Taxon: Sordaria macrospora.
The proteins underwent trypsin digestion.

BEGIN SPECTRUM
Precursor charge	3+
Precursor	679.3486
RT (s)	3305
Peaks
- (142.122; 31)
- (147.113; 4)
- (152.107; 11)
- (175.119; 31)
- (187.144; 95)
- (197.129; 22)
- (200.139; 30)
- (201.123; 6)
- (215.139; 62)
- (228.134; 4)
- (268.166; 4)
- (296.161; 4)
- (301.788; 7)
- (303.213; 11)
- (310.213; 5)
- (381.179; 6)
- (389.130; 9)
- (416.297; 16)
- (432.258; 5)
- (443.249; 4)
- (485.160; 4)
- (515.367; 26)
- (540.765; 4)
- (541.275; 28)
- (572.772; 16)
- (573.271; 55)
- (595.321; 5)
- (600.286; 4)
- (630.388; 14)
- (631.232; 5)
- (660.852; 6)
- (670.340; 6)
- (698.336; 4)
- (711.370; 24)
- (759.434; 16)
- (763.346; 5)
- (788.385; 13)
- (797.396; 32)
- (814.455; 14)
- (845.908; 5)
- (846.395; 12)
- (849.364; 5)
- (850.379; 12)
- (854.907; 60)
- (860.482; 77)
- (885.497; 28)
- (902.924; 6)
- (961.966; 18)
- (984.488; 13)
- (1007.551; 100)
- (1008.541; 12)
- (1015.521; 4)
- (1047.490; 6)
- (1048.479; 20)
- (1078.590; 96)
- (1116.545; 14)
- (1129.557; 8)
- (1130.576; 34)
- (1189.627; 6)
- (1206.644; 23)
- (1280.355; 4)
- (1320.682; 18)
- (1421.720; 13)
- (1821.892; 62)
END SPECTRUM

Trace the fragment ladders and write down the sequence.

Taking the precursor at m/z 679.3486 with its charge of 3+, we get a neutral mass of 2035.024 Da.

Stepping through the y ions from the C-terminus, beginning from water plus a proton (19.018):
y1 175.119: +156.101 = R
y2 303.213: +128.094 = K
y3 416.297: +113.084 = L/I
y4 515.367: +99.070 = V
y5 630.388: +115.021 = D
y6 759.434: +129.046 = E
y7 860.482: +101.048 = T
y8 1007.551: +147.069 = F
y9 1078.590: +71.039 = A
y10 1206.644: +128.054 = Q
y11 1320.682: +114.038 = N
y ion 1821.892: +501.210 = a gap (residues unknown)
From the last y ion to the intact peptide (MH+): 214.14 = maybe L/I + T; order not shown

b series | from N-terminus | start H+ (1.007):
b2 215.139: +214.132 = maybe L/I + T; order not shown
b4 443.249: +228.110 = maybe D + L/I, or E + V, or M + P; order not shown

Joining the ladders at b 443.249 and y 1320.682: 273.11 = maybe C(+57.02) + L/I, or S + W; order not shown

From these steps alone: <214.132><228.110><273.11>NQAFTEDVLKR. Read L as L or I.

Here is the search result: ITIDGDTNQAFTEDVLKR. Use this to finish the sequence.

214.132 = IT (calculated 214.132)
228.110 = ID (calculated 228.111)
273.11 = GDT (calculated 273.096)
Calculated mass 2035.022 Da; observed 2035.024 Da.

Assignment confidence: 99%
Ions assigned:
y_1: 175.119
y_2: 303.213
y_3: 416.297
y_4: 515.367
y_5: 630.388
y_6: 759.434
y_7: 860.482
y_8: 1007.551
y_9: 1078.590
y_10: 1206.644
y_11: 1320.682
y_11²⁺: 660.852
y_12²⁺: 711.370
y_14²⁺: 797.396
y_15²⁺: 854.907
y_16: 1821.892
y_17²⁺: 961.966
b_2: 215.139
b_4: 443.249
y_3-NH3²⁺: 200.139
y_10-NH3: 1189.627
y_14-H2O²⁺: 788.385
y_15-H2O²⁺: 845.908
y_15-NH3²⁺: 846.395
b_2-H2O: 197.129
b_3-H2O: 310.213
b_7-H2O: 698.336
a_2: 187.144
internal DGDT: 389.130